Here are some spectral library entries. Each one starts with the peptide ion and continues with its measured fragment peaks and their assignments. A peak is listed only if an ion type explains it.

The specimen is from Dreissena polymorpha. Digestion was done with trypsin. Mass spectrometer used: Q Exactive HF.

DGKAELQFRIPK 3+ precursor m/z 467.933
129.10 1000 y1-H2O
244.17 576 y2
120.08 431 F immonium
147.11 231 y1
660.42 212 y5
523.27 166 b9 2+
788.47 161 y6
551.32 159 y9 2+
226.15 123 y2-H2O
101.07 111 Q immonium
501.23 103 b5
372.18 102 b4
130.09 100 y1-NH3
513.35 45 y4
901.55 42 y7
283.14 42 b3-H2O
771.46 42 y6-NH3
354.18 37 b4-H2O
514.77 29 b9-NH3 2+
515.81 28 y8 2+
Probability: 99%

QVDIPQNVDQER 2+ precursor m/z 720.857
985.47 1000 y8
325.15 333 b3-H2O
343.16 259 b3
200.14 220 a2
432.22 189 y3
1213.58 174 y10
326.13 135 b3-NH3
493.24 111 y8 2+
175.12 104 y1
211.11 103 b2-NH3
760.36 88 y6
1098.55 84 y9
228.13 80 b2
101.07 66 a1
438.24 64 b4-H2O
547.25 63 y4
210.12 60 b2-H2O
226.12 56 int PQ
968.44 50 y8-NH3
340.16 30 int PQN
888.42 29 y7
871.39 25 y7-NH3
712.35 25 precursor-NH3 2+
439.23 25 int PQNV
646.32 21 y5
711.85 21 precursor-H2O 2+
198.12 20 int PQ-CO
682.32 17 int PQNVDQ
102.06 15 E immonium
Probability: 99%

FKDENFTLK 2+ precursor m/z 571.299
129.10 1000 y1-H2O
866.42 350 y7
120.08 343 F immonium
84.08 315 K-NH3 immonium
86.10 272 L/I immonium
147.11 172 y1
130.09 118 y1-NH3
497.76 86 y8 2+
260.20 66 y2
361.24 63 y3
751.39 62 y6
276.17 57 b2
359.12 43 int DEN
622.35 40 y5
508.31 30 y4
84.04 30 E-H2O immonium
994.51 28 y8
848.42 26 y7-H2O
562.79 25 precursor-NH3 2+
259.14 24 b2-NH3
506.19 24 int DENF
849.40 14 y7-NH3
245.08 13 int DE
101.11 12 K immonium
391.20 11 b3
102.06 11 E immonium
244.09 11 int EN
Probability: 99%

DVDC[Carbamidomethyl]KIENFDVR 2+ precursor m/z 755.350
274.19 1000 y2
892.45 509 y7
779.37 435 y6
120.08 384 F immonium
175.12 358 y1
187.11 329 a2
215.10 176 b2
650.33 170 y5
1020.55 149 y8
133.04 144 C(cam) immonium
330.13 101 b3
1295.60 79 y10
404.16 78 int DC[Carbamidomethyl]K
731.34 74 b6
590.79 40 y9 2+
257.16 34 y2-NH3
Probability: 90%

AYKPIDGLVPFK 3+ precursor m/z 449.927
391.23 1000 y3
129.10 899 y1-H2O
136.08 728 Y immonium
217.13 450 int PF-CO
207.11 393 a2
294.18 385 y2
147.11 344 y1
183.15 245 int PI-CO
245.13 236 int PF
490.30 203 y4
120.08 179 F immonium
130.09 172 y1-NH3
326.17 160 int PID
496.28 124 int PIDGL
383.19 119 int PIDG
985.57 107 y9
197.13 93 int VP
745.38 89 b7
143.12 88 int GL-CO
169.13 81 int VP-CO
286.14 80 int IDG
292.16 74 int YK
196.12 73 y3 2+
660.41 70 y6
595.34 67 int PIDGLV
235.11 66 b2
276.17 61 y2-H2O
775.43 59 y7
858.48 59 b8
373.22 58 y3-H2O
211.14 36 int PI
454.27 34 int KPID
171.11 33 int GL
339.24 28 int KPI
217.10 25 b2-H2O
840.45 24 b8-H2O
Probability: 99%

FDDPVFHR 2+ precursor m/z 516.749
120.08 1000 F immonium
655.37 578 y5
175.12 358 y1
459.25 268 y3
72.08 179 V immonium
235.11 154 a2
110.07 150 H immonium
328.19 148 y5 2+
263.10 143 b2
558.31 126 y4
169.13 115 int PV-CO
312.18 83 y2
197.13 74 int PV
770.40 64 y6
885.42 58 y7
378.13 56 b3
295.15 50 y2-NH3
158.09 47 y1-NH3
638.34 41 y5-NH3
442.22 39 y3-NH3
285.13 17 int FH
112.09 17 R-NH3 immonium
213.09 15 int DP
Probability: 99%